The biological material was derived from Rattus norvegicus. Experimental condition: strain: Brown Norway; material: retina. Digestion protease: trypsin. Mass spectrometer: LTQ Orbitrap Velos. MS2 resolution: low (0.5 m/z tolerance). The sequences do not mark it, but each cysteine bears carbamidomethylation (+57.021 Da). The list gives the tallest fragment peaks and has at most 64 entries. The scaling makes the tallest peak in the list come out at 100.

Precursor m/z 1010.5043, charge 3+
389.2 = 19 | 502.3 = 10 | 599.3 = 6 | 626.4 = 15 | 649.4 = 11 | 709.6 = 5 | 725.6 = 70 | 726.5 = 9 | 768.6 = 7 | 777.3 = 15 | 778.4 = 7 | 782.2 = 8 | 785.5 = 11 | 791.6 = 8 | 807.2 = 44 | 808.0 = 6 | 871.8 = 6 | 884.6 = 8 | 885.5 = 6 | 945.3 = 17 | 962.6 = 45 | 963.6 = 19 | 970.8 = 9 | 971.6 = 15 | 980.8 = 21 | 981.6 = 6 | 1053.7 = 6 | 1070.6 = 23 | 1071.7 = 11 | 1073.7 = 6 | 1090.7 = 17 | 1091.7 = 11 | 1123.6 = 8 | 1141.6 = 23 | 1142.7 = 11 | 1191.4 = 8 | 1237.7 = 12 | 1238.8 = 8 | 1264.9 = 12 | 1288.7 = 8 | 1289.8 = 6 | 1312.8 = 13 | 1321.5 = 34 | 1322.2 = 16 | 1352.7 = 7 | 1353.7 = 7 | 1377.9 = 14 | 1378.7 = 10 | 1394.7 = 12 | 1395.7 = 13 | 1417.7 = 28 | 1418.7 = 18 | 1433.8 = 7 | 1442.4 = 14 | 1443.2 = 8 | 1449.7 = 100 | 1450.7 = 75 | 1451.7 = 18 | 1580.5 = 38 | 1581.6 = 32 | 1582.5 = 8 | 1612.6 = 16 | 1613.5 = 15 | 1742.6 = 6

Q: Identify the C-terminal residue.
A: K (lysine).

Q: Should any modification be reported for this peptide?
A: Nope.

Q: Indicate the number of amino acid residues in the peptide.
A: The peptide is 26 residues long.

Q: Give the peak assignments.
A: y3 389.2, y4 502.3, y5 649.4, y6 777.3, y8 962.6, y9 1090.7, y10 1237.7, y11 1352.7, y12 1449.7, y12++ 725.6, y13 1612.6, y13++ 807.2, y14++ 871.8, y15++ 945.3, y16++ 980.8, y25+++ 981.6, b8 785.5, b10 1070.6, b11 1141.6, b12 1288.7, b13 1417.7, b13++ 709.6, b14 1580.5, b17++ 970.8, b21++ 1191.4, b22++ 1264.9, b23++ 1321.5, b24++ 1377.9, b25++ 1442.4, y9-NH3 1073.7, b10-NH3 1053.7, b9 or y16-H2O++ 971.6, y6 isotope 778.4, y8 isotope 963.6, b10 isotope 1071.7, y9 isotope 1091.7, b11 isotope 1142.7, y10 isotope 1238.8, b12 isotope 1289.8, y11 isotope 1353.7, b13 isotope 1418.7, y12 isotope 1450.7, b14 isotope 1581.6, y13 isotope 1613.5

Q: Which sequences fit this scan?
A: {"SVKVENGAWVAFEYPDFQGQQFILEK": "99%"}

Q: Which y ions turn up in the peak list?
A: y3, y4, y5, y6, y8, y9, y10, y11, y12, y13, y14, y15, y16 and y25.

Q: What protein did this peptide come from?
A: Beta-crystallin A2 (Cryba2, F7ET28), residues 47 to 72.

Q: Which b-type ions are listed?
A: b8, b10, b11, b12, b13, b14, b17, b21, b22, b23, b24 and b25.

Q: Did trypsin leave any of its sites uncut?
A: Yes: after K3 (1 in all).